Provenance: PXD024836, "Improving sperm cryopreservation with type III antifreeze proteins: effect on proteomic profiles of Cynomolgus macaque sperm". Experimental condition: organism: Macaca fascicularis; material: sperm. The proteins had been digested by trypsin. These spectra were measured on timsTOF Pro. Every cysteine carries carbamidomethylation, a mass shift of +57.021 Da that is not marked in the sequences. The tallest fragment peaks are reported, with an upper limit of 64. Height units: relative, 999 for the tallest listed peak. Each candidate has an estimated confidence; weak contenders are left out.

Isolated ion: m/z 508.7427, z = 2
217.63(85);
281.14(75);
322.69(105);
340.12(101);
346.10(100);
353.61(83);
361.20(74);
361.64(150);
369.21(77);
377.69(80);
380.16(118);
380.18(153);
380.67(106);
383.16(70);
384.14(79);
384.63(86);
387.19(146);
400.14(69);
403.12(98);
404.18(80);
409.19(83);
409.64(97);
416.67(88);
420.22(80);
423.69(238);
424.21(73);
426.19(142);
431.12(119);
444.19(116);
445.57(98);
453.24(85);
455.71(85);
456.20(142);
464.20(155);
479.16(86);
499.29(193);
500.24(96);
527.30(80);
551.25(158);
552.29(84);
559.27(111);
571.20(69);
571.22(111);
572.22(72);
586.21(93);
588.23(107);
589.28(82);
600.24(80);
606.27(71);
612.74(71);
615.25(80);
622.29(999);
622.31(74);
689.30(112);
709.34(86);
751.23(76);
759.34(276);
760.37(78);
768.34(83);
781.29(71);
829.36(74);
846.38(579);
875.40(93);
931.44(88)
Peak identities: {"y5": 622.29, "y7": 846.38, "y6": 759.34, "y7 2+": 423.69, "y6 2+": 380.18, "internal SHD": 340.12, "p-NH3 2+": 500.24}
Possible identities:
  GISHDFQGR (50%)